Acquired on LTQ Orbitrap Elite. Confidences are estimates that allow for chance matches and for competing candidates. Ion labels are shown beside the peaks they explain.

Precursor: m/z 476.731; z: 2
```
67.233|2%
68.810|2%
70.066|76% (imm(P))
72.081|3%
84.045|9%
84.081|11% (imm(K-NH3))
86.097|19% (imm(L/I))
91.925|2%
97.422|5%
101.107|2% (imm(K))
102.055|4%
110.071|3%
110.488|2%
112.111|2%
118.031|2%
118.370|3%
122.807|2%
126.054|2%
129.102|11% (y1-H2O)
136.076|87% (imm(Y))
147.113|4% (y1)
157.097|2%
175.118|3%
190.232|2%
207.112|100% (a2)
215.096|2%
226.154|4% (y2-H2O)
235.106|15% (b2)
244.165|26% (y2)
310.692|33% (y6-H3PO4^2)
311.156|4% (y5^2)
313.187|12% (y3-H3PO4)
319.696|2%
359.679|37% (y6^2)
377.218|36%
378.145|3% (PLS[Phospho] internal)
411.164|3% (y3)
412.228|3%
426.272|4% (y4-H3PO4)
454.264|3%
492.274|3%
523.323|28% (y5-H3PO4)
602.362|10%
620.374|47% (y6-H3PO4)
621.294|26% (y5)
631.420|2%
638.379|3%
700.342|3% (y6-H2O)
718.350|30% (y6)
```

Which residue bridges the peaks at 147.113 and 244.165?
The separation is 97.052, consistent with proline (P) at residue mass 97.053.

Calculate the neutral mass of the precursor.
M = (m/z − 1.00728) × 2 = 951.447 Da.

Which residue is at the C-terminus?
Residue: lysine (K).

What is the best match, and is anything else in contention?
AYPPLS[Phospho]PK (confidence 99%)

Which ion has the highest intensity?
The peak at m/z 207.112 is assigned to a2, which represents the first 2 residues (AY), charge 1+, minus CO.

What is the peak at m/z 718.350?
Peak at m/z 718.350, assigned y6: the last 6 residues (PPLSPK), charge 1+.

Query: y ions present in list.
y1, y2, y3, y5 and y6.

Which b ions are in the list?
b2.